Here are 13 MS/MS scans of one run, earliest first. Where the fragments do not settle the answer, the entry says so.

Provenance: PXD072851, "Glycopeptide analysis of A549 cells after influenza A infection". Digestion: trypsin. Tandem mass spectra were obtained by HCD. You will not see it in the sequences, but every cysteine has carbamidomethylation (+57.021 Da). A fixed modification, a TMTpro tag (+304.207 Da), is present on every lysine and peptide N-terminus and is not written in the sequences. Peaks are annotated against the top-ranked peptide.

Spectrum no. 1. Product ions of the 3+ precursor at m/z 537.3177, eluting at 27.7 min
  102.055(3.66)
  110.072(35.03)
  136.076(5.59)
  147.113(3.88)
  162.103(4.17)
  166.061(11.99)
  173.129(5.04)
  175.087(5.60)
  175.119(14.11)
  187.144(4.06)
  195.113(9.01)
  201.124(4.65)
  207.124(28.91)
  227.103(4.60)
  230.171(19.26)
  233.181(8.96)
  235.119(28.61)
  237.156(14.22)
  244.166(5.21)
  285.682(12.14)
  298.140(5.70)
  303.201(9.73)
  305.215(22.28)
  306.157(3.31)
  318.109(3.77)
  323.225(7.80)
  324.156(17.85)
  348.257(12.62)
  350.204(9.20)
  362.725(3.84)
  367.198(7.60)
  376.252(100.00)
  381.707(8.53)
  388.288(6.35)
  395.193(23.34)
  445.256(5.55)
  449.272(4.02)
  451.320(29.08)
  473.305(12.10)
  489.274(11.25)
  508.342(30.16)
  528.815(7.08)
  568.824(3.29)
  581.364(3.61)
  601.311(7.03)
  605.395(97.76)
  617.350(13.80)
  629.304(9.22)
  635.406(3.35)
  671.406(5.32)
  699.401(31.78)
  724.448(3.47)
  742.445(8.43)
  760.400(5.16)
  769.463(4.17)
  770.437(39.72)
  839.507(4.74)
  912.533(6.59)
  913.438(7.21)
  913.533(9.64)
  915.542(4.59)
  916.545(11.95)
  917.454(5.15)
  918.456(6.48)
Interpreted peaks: 102.055 = Imm-E | 110.072 = Imm-H | 195.113 = int PP | 207.124 = int PH-CO | 227.103 = int PE | 235.119 = int PH | 298.140 = int PEA | 303.201 = y3++ | 305.215 = tag ion | 306.157 = int APH | 324.156 = int PPE | 348.257 = a1 | 376.252 = b1 | 395.193 = int PPEA | 451.320 = y1 | 473.305 = b2 | 508.342 = y2 | 568.824 = y8++ | 605.395 = y3 | 617.350 = y9++ | 629.304 = int PPEAPH | 671.406 = a4 | 699.401 = b4 | 724.448 = y4-H2O | 742.445 = a5 | 770.437 = b5 | 839.507 = y5
Putative peptide: APPEAPHPGK as its M+1 isotope (99%)
Chemical formula: C61[13C]14H119N15[15N]4O19
Bond coverage: 7 of 9
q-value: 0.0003
Species: Homo sapiens

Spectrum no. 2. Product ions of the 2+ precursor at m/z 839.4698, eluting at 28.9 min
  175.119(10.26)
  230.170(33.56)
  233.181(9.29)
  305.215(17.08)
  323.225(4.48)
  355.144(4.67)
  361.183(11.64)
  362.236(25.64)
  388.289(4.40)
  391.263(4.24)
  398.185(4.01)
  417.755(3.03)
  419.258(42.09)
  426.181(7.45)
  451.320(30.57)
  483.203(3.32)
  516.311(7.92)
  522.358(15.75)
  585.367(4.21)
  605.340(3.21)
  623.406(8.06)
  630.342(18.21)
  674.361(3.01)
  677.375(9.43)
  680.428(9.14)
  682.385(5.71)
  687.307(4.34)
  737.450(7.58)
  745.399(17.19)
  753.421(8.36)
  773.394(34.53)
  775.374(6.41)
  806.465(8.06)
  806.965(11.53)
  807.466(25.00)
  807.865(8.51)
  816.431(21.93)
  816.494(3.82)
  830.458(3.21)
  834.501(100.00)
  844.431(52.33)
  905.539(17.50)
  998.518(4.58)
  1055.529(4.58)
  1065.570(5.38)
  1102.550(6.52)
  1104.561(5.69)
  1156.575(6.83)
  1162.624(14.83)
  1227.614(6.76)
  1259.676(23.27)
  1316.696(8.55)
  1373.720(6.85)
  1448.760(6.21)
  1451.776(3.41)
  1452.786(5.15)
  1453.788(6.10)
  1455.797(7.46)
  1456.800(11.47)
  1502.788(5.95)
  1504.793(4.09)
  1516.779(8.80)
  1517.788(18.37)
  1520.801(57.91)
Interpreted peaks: 305.215 = tag ion | 355.144 = int PPC | 362.236 = b1 | 391.263 = a2 | 417.755 = y6++ | 419.258 = b2 | 426.181 = int PPCA | 451.320 = y1 | 483.203 = int PCAPG | 516.311 = b3 | 522.358 = y2 | 623.406 = y3 | 630.342 = y10++ | 680.428 = y4 | 737.450 = y5 | 745.399 = a5 | 773.394 = b5 | 816.431 = a6 | 816.494 = y6-H2O | 830.458 = precursor-H2O++ | 834.501 = y6 | 844.431 = b6 | 905.539 = y7 | 1055.529 = b9 | 1065.570 = y8 | 1156.575 = b10 | 1162.624 = y9 | 1227.614 = b11 | 1259.676 = y10 | 1316.696 = y11
Putative peptide: GGPPCAPGGTAK (99%)
Chemical formula: C60[13C]14H122N16[15N]4O21S
Precursor error: +5.1 ppm
Bond coverage: 11 of 11
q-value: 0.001
Species: Homo sapiens

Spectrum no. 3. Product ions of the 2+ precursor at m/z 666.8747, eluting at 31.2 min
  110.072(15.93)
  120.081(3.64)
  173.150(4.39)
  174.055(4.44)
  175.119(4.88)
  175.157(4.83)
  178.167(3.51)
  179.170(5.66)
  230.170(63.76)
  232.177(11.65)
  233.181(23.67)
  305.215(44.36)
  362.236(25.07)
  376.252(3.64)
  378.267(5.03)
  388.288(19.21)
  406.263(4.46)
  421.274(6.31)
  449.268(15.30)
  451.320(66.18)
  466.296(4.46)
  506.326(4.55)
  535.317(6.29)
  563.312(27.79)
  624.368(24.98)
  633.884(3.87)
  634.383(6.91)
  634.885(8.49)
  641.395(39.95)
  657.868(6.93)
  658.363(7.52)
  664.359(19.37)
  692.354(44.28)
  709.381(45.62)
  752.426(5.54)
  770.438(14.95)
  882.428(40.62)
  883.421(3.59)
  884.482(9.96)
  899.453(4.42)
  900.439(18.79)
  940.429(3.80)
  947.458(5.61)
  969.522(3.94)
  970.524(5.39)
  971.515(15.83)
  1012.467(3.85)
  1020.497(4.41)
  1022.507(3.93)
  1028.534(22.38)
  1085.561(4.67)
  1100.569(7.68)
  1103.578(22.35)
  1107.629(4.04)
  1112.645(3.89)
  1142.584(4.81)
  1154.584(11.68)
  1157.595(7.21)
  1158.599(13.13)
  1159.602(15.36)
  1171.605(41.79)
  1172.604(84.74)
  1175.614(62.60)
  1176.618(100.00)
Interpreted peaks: 305.215 = tag ion | 362.236 = b1 | 421.274 = a2 | 449.268 = b2 | 451.320 = y1 | 535.317 = a4 | 563.312 = b4 | 624.368 = y2-NH3 | 641.395 = y2 | 657.868 = precursor-H2O++ | 658.363 = precursor-NH3++ | 664.359 = a5 | 692.354 = b5 | 752.426 = y3-H2O | 770.438 = y3 | 882.428 = b6 | 884.482 = y5 | 971.515 = y6
Putative peptide: GSGGEW(kyn)K (90%)
Chemical formula: C46[13C]14H95N11[15N]4O18
Precursor error: +1.3 ppm
Bond coverage: 5 of 6
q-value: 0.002
Species: Homo sapiens

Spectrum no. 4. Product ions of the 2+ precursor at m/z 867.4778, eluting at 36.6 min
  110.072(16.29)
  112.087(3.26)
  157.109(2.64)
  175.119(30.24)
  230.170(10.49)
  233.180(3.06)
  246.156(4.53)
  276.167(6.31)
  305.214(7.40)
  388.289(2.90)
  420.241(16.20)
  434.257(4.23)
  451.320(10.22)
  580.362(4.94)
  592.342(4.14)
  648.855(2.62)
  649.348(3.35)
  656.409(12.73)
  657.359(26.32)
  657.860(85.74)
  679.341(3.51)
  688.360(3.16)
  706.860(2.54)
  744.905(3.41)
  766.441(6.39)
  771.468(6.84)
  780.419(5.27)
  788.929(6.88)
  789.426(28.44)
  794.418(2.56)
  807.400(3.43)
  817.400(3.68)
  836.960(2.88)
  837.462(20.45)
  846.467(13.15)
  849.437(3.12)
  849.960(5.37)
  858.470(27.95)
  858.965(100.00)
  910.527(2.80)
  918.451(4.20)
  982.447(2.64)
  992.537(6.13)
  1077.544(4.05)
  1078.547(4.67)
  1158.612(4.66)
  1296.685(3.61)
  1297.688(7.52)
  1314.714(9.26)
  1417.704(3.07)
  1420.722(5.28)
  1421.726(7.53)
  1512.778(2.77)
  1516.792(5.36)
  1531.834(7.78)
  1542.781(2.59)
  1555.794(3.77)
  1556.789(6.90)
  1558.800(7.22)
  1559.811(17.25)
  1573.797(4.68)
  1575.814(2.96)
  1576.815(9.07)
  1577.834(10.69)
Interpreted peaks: 112.087 = Imm-R-NH3 | 157.109 = y1-H2O | 175.119 = y1 | 246.156 = y2 | 305.214 = tag ion | 420.241 = b1 | 656.409 = y6 | 657.359 = y13++ | 657.860 = y13++ M+1 | 679.341 = b4 | 807.400 = b5 | 858.470 = precursor-NH3++ | 858.965 = precursor-NH3++ M+1 | 1077.544 = b8 | 1078.547 = b8 M+1 | 1296.685 = y13-NH3 | 1297.688 = y13-NH3 M+1
Putative peptide: DMGAQGGRPSLIAR as its M+1 isotope (85%) / something unlisted (15%)
Chemical formula: C66[13C]7H126N22[15N]2O22S
Bond coverage: 6 of 13
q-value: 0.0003
Species: Homo sapiens

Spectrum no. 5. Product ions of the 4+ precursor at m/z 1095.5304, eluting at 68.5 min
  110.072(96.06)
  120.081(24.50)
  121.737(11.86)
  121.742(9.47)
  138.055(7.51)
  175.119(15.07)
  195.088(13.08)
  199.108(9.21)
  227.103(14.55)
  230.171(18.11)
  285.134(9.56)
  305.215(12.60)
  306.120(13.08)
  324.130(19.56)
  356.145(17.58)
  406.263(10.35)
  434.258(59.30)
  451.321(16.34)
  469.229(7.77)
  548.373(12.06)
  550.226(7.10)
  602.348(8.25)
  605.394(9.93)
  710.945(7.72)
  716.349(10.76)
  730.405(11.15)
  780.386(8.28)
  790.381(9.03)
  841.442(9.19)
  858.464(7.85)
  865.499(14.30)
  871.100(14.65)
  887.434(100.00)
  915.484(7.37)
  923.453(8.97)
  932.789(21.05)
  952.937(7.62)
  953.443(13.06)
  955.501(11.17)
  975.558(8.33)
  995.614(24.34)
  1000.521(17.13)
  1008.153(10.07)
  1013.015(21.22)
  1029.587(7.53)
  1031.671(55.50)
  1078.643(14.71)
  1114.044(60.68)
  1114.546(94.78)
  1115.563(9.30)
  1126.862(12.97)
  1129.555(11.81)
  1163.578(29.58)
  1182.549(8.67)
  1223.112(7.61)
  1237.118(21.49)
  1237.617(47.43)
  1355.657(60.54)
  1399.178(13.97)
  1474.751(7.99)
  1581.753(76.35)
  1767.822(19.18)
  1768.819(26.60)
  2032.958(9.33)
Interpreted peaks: 110.072 = Imm-H | 120.081 = Imm-F | 175.119 = y1 | 195.088 = int HG | 199.108 = int PT | 227.103 = int EP | 285.134 = int FH | 305.215 = tag ion | 306.120 = int HGE-H2O | 324.130 = int HGE | 356.145 = int EPE | 406.263 = a1 | 434.258 = b1 | 469.229 = int PEEL | 602.348 = b3 | 730.405 = b4 | 790.381 = y8 | 841.442 = b13++ | 858.464 = b5 | 887.434 = y9 | 915.484 = b6 | 932.789 = b23+++ | 952.937 = y18++ | 953.443 = y18++ M+1 | 955.501 = b15++ | 1000.521 = y10 | 1008.153 = b25+++ | 1013.015 = b16++ | 1114.044 = b18++ | 1114.546 = b18++ M+1 | 1129.555 = y11 | 1163.578 = b19++ | 1237.118 = b20++ | 1237.617 = b20++ M+1 | 1355.657 = y13 | 1581.753 = y15 | 1767.822 = y17 | 1768.819 = y17 M+1
Putative peptide: EPAQQGPTPSRVELDDSDVFHGEPEPEELPGGTGSQQR as its M+2 isotope (99%)
Chemical formula: C179[13C]7H287N51[15N]2O69
Bond coverage: 19 of 37
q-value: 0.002
Species: Homo sapiens

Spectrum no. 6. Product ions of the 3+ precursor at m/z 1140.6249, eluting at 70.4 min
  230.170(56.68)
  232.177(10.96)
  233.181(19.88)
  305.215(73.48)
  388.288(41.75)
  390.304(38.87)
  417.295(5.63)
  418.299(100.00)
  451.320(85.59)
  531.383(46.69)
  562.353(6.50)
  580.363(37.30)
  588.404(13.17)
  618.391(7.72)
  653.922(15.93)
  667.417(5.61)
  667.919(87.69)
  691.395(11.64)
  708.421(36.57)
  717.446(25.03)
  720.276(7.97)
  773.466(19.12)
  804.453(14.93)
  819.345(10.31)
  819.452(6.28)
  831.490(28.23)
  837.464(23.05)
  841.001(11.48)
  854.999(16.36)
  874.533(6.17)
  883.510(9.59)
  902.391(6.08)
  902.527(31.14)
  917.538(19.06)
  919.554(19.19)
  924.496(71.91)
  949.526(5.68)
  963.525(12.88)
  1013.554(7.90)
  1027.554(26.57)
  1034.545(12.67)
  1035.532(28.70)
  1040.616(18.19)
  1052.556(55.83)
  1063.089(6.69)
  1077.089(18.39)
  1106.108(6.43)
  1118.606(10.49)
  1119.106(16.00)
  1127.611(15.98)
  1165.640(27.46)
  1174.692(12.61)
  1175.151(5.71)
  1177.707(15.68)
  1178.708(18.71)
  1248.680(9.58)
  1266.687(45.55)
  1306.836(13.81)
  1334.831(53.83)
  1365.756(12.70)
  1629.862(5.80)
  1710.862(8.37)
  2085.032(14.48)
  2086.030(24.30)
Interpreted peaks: 305.215 = tag ion | 390.304 = a1 | 418.299 = b1 | 451.320 = y1 | 531.383 = b2 | 562.353 = y2-H2O | 580.363 = y2 | 588.404 = b3 | 618.391 = int NAK | 667.919 = b7++ | 691.395 = y3-NH3 | 708.421 = y3 | 717.446 = b4 | 720.276 = int PNYGCQ | 773.466 = b9++ | 819.452 = y4-H2O | 831.490 = b5 | 837.464 = y4 | 854.999 = b10++ | 874.533 = a6 | 883.510 = b11++ | 902.527 = b6 | 924.496 = y5 | 963.525 = b12++ | 1027.554 = b13++ | 1034.545 = y6-H2O | 1035.532 = y6-NH3 | 1052.556 = y6 | 1077.089 = b14++ | 1118.606 = b15-H2O++ | 1119.106 = b15-NH3++ | 1127.611 = b15++ | 1165.640 = y7 | 1175.151 = b16-H2O++ | 1248.680 = y8-H2O | 1266.687 = y8 | 1306.836 = a7 | 1334.831 = b7 | 1365.756 = y9 | 1710.862 = y12 | 2085.032 = y15 | 2086.030 = y15 M+1
Putative peptide: ILGENAKPNYGCQVTIQSEQEK as its M+1 isotope (99%)
Chemical formula: C130[13C]21H247N33[15N]6O47S
Bond coverage: 20 of 21
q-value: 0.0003
Species: Homo sapiens

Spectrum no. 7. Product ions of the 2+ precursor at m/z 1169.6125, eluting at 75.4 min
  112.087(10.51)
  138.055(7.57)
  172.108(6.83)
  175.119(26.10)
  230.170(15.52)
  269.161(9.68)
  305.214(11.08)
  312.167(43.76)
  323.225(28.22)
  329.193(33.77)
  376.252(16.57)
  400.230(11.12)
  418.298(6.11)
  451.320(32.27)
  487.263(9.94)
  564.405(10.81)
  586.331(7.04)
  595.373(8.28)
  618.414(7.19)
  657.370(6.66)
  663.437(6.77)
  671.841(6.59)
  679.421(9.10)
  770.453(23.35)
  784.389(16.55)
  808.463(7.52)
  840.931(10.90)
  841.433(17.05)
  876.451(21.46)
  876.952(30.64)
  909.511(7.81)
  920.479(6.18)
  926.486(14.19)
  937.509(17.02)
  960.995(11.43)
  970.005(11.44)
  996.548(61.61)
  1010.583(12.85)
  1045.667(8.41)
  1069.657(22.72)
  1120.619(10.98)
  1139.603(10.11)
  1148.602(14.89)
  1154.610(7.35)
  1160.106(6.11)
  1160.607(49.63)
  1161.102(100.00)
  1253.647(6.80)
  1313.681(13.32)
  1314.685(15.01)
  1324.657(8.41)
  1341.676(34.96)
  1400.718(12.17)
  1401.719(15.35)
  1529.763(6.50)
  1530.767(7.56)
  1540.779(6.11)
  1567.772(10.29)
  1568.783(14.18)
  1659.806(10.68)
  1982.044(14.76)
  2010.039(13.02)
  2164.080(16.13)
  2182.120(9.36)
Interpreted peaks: 112.087 = Imm-R-NH3 | 175.119 = y1 | 305.214 = tag ion | 312.167 = y3-NH3 | 329.193 = y3 | 376.252 = b1 | 400.230 = y4 | 487.263 = y5 | 586.331 = y6 | 657.370 = y7 | 679.421 = b3 | 770.453 = y8 | 784.389 = b11++ | 808.463 = b4 | 840.931 = b12++ | 841.433 = b12++ M+1 | 876.451 = b13++ | 876.952 = b13++ M+1 | 909.511 = a5 | 920.479 = b5-NH3 | 937.509 = b5 | 960.995 = b15-NH3++ | 996.548 = y10 | 1160.106 = precursor-H2O++ | 1160.607 = precursor-NH3++ | 1161.102 = precursor-NH3++ M+1 | 1253.647 = y13 | 1313.681 = a9 | 1314.685 = a9 M+1 | 1324.657 = b9-NH3 | 1341.676 = b9 | 1400.718 = y14 | 1401.719 = y14 M+1 | 1529.763 = y15 | 1530.767 = y15 M+1 | 1567.772 = b11 | 1568.783 = b11 M+1
Putative peptide: AFREEFGAEPELAVSAPGR as its M+1 isotope (99%)
Chemical formula: C98[13C]7H162N26[15N]2O32
Bond coverage: 13 of 18
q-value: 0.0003
Species: Homo sapiens

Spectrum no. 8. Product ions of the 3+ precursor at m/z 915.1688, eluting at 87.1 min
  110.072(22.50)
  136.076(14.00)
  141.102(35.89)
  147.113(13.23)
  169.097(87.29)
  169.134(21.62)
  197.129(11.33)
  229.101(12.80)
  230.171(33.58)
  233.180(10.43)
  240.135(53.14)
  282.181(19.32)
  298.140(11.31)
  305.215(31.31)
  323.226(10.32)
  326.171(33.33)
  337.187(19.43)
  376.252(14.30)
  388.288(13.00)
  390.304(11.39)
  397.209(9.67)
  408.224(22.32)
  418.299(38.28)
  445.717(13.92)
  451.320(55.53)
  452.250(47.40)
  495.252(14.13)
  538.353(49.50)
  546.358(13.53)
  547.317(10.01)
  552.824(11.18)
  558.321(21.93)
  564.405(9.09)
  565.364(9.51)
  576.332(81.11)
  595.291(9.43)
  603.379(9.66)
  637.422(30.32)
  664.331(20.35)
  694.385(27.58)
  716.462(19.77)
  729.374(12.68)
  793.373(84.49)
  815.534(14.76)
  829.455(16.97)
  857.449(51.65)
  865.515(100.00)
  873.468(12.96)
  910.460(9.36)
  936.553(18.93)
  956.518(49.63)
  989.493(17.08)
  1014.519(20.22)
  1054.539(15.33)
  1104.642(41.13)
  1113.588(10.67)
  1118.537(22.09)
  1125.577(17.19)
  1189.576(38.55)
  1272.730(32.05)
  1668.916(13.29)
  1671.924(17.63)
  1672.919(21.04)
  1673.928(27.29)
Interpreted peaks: 240.135 = int APA | 282.181 = int PAL | 298.140 = int EAP | 305.215 = tag ion | 326.171 = int EPV | 337.187 = int PAPA | 397.209 = int PVEA | 408.224 = int PAPAA | 451.320 = y1 | 452.250 = b1 | 538.353 = y2 | 552.824 = y8++ | 637.422 = y3 | 664.331 = b3 | 729.374 = b4-CH4SO | 793.373 = b4 | 865.515 = y5 | 936.553 = y6 | 989.493 = b6 | 1054.539 = b7-CH4SO | 1104.642 = y8 | 1118.537 = b7 | 1125.577 = b8-CH4SO | 1189.576 = b8 | 1272.730 = y10
Putative peptide: M(ox)PDEPVEAPALPAPAAPMVSK as its M+1 isotope (99%)
Chemical formula: C110[13C]14H202N24[15N]4O36S2
Bond coverage: 13 of 20
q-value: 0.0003
Species: Homo sapiens

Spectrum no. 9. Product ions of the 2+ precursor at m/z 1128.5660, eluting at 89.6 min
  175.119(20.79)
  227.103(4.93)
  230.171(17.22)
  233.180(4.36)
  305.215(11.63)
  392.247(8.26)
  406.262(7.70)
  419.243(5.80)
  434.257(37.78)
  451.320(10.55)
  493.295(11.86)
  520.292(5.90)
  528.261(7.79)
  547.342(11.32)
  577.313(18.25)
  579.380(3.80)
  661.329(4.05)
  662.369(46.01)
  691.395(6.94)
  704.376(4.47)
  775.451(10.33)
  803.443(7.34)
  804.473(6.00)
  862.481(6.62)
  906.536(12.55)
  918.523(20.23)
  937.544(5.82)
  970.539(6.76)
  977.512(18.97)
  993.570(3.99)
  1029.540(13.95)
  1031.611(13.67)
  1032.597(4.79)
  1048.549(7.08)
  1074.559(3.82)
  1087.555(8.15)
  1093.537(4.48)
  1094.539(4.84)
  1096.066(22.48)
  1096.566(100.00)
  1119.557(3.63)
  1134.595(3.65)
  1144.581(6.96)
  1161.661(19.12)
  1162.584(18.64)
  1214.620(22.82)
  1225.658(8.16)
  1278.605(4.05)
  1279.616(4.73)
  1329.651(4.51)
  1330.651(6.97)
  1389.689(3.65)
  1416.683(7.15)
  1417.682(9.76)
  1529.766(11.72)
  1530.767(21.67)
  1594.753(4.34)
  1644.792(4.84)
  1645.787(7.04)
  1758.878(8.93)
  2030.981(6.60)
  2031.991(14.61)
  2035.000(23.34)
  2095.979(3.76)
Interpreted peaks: 175.119 = y1 | 305.215 = tag ion | 406.262 = a1 | 419.243 = y3 | 434.257 = b1 | 520.292 = y4 | 547.342 = b2 | 662.369 = b3 | 704.376 = y6-CH4SO | 775.451 = b4 | 803.443 = y7-CH4SO | 862.481 = b5 | 977.512 = b6 | 1029.540 = y9-CH4SO | 1048.549 = b7 | 1093.537 = y9 | 1094.539 = y9 M+1 | 1096.066 = precursor-CH4SO++ | 1096.566 = precursor-CH4SO++ M+1 | 1119.557 = precursor-NH3++ | 1134.595 = a8 | 1144.581 = b8-H2O | 1162.584 = b8 | 1214.620 = y11-CH4SO | 1329.651 = y12-CH4SO | 1330.651 = y12-CH4SO M+1 | 1416.683 = y13-CH4SO | 1417.682 = y13-CH4SO M+1 | 1529.766 = y14-CH4SO | 1530.767 = y14-CH4SO M+1 | 1644.792 = y15-CH4SO | 1645.787 = y15-CH4SO M+1
Putative peptide: ELDLSDANPEVTM(ox)TMLR as its M+1 isotope (98%)
Chemical formula: C88[13C]7H160N22[15N]2O34S2
Bond coverage: 11 of 16
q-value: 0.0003
Species: Homo sapiens

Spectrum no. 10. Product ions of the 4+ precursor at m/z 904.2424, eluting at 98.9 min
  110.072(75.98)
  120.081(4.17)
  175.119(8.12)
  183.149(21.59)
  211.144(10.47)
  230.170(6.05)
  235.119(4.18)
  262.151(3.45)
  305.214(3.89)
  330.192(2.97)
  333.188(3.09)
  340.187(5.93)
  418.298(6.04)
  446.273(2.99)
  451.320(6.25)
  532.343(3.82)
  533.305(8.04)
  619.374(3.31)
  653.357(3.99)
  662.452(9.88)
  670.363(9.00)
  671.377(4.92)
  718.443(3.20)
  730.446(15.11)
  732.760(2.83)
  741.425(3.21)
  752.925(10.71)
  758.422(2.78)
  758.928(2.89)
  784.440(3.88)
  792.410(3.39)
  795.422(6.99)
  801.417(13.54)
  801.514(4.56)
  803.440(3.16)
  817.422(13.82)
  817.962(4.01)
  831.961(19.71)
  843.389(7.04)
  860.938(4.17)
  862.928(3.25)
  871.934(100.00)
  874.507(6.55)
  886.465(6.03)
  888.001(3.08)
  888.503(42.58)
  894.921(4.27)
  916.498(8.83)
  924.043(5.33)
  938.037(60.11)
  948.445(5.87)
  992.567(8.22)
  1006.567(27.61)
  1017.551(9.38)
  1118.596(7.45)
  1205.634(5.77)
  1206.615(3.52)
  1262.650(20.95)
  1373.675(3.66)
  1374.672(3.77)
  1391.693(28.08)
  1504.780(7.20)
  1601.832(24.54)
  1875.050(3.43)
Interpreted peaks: 110.072 = Imm-H | 120.081 = Imm-F | 175.119 = y1 | 183.149 = int PL-CO | 211.144 = int PL | 235.119 = int HP | 262.151 = y2 | 305.214 = tag ion | 333.188 = y3 | 340.187 = int PIE | 418.298 = b1 | 446.273 = y4 | 532.343 = b2 | 533.305 = y5 | 619.374 = b3 | 653.357 = b9++ | 670.363 = y6 | 671.377 = b15+++ | 718.443 = b4 | 741.425 = b17+++ | 758.422 = b11++ | 758.928 = b11++ M+1 | 784.440 = b18+++ | 792.410 = y15-H2O++ | 801.417 = y15++ | 803.440 = b19+++ | 831.961 = b12++ | 860.938 = y16-H2O++ | 888.503 = b13++ | 916.498 = y8 | 938.037 = b14++ | 1006.567 = b15++ | 1017.551 = y9 | 1118.596 = y10 | 1205.634 = y11 | 1262.650 = y12 | 1373.675 = y13-H2O | 1374.672 = y13-NH3 | 1391.693 = y13 | 1504.780 = y14 | 1601.832 = y15
Putative peptide: LNSVQSSERPLFLVHPIEGSTTVFHSLASR as its M+1 isotope (99%)
Chemical formula: C155[13C]7H259N43[15N]2O48
Bond coverage: 23 of 29
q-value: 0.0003
Species: Homo sapiens

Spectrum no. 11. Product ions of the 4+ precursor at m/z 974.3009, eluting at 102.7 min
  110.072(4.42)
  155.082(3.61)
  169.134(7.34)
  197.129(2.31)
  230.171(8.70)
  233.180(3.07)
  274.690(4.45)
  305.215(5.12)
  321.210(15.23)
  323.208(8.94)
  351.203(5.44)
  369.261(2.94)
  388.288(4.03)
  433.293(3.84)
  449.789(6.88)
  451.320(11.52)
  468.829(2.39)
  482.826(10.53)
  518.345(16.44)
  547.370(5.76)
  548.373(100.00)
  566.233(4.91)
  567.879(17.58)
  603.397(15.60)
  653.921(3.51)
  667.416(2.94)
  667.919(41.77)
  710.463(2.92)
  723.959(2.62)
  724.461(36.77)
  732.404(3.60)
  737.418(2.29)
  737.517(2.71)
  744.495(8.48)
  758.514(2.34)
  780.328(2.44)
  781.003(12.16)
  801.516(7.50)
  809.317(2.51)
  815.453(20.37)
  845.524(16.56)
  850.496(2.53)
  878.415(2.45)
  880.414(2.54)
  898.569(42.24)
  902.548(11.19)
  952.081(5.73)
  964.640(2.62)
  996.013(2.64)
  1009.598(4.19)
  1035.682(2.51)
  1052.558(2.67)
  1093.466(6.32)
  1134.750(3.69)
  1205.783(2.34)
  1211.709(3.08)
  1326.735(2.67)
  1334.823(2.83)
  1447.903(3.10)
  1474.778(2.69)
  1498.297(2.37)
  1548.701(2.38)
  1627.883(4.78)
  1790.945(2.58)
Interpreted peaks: 110.072 = Imm-H | 155.082 = int PG | 169.134 = int PV-CO | 197.129 = int PV | 274.690 = y2++ | 305.215 = tag ion | 351.203 = int PGPV | 369.261 = b1++ | 433.293 = b2++ | 449.789 = y6++ | 451.320 = y1 | 482.826 = b3++ | 518.345 = b4++ | 548.373 = y2 | 567.879 = b5++ | 603.397 = b6++ | 667.919 = b7++ | 724.461 = b8++ | 732.404 = y12++ | 737.517 = b1 | 744.495 = y4 | 781.003 = b9++ | 801.516 = y5 | 845.524 = b10++ | 898.569 = y6 | 902.548 = b11++ | 952.081 = b12++ | 964.640 = b3 | 996.013 = y17++ | 1009.598 = y7-NH3 | 1035.682 = b4 | 1134.750 = b5 | 1205.783 = b6 | 1211.709 = y10 | 1326.735 = y11 | 1334.823 = b7 | 1447.903 = b8 | 1498.297 = b23++
Putative peptide: KQVAVAELLENVGQVNEHDGGAQPGPVPK as its M+1 isotope (99%)
Chemical formula: C153[13C]21H285N41[15N]6O52
Bond coverage: 20 of 28
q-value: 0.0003
Species: Homo sapiens

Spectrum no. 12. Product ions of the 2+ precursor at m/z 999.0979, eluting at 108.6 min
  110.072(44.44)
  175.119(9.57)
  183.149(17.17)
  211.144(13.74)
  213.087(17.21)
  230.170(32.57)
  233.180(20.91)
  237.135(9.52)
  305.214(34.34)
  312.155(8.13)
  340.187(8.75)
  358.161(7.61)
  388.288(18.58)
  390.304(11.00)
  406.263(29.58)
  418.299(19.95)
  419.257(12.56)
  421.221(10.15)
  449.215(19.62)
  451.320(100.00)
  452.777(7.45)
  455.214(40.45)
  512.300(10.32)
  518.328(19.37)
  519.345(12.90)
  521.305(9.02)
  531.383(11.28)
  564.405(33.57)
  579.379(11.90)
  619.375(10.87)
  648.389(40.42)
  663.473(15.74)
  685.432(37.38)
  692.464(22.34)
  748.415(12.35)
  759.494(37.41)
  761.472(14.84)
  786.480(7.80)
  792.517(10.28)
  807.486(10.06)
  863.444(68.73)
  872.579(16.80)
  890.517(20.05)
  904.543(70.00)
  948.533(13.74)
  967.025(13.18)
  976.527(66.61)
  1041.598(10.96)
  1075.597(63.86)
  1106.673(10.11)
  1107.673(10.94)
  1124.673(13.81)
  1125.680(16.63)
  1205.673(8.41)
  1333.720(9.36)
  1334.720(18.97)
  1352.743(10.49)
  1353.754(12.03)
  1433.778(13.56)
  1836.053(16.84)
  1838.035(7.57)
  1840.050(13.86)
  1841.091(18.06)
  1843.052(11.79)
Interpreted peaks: 305.214 = tag ion | 406.263 = b1 | 451.320 = y1 | 519.345 = b2 | 564.405 = y2 | 648.389 = b3 | 663.473 = y3 | 761.472 = b4 | 792.517 = y4 | 890.517 = b5 | 1106.673 = y7 | 1107.673 = y7 M+1 | 1333.720 = b9 | 1334.720 = b9 M+1
Putative peptide: TIEIESLNEVLK as its M+1 isotope (95%) / TIEIESLN(deam)EVLK (5%)
Chemical formula: C77[13C]14H156N16[15N]4O28
Bond coverage: 9 of 11
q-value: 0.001
Species: Homo sapiens

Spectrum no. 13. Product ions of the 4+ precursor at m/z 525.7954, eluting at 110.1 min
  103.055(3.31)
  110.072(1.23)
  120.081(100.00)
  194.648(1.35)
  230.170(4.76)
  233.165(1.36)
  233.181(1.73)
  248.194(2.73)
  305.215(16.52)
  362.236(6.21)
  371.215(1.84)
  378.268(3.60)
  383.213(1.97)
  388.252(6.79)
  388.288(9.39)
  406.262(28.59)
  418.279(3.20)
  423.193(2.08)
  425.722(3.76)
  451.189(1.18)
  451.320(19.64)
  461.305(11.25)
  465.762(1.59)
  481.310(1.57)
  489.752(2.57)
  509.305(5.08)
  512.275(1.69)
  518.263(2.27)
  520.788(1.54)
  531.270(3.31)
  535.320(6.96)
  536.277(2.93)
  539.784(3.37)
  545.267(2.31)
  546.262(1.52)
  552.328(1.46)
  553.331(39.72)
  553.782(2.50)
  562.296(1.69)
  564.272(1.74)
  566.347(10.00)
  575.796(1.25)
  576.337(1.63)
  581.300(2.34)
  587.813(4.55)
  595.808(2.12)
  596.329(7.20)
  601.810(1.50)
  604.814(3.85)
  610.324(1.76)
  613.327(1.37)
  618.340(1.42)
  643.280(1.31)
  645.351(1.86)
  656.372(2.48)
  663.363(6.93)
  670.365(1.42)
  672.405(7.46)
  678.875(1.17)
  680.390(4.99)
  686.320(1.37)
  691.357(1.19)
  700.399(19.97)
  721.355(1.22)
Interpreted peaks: no ion series assigned
Putative peptide: unidentified